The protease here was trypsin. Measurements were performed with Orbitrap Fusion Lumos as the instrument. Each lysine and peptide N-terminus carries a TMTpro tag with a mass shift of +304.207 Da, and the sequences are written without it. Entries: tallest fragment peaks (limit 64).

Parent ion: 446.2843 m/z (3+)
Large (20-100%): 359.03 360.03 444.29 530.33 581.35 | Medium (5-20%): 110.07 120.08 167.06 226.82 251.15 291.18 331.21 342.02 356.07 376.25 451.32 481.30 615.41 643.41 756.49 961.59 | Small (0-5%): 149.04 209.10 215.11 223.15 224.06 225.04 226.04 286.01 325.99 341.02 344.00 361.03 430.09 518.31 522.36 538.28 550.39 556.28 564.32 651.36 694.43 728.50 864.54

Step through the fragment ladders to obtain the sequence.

A precursor at m/z 446.2843 with charge 3+ means a neutral mass of 1335.831 Da.

We read the y series from the C-terminus, starting from water plus a proton (19.018):
y 331.21: +312.19 = a mass that would fit R + R
y 444.29: +113.08 = L/I
y 581.35: +137.06 = H
y 694.43: +113.08 = L/I
y 864.54: +170.11 = a gap that fits A + V, or G + L/I (order open)
y 961.59: +97.05 = P
The whole peptide (MH+) lies 375.25 above the last y ion, matching A with the terminal +304.21

b ladder (N-terminus first), start = proton (1.007):
b1 376.25: +375.24 = A with the terminal +304.21
b3 530.33: +154.08 = a gap that fits G + P (order open)
b4 643.41: +113.08 = L/I
b5 756.49: +113.08 = L/I

From b 530.33, y 864.54 and the neutral mass: 57.02 = G

Together the steps give APGLLHL[gap 312.19], with each open stretch written as its mass. Mass does not tell L from I, so L stands for either.

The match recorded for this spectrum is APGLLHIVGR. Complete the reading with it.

- VGR: calculated 312.191, observed 312.19
Its calculated mass is 1335.831 Da, and the precursor gives 1335.831.

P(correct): 99%
What each peak is:
mz,ion
444.29,y4
530.33,b3
581.35,y5
643.41,b4
376.25,b1
331.21,y3
291.18,y5^2
110.07,imm(H)
756.49,b5
615.41,a4
961.59,y9
251.15,int LH
481.30,y9^2
694.43,y6
223.15,int LH-CO
215.11,y2-NH3
864.54,y8
564.32,y5-NH3
518.31,int PGLLH
728.50,a5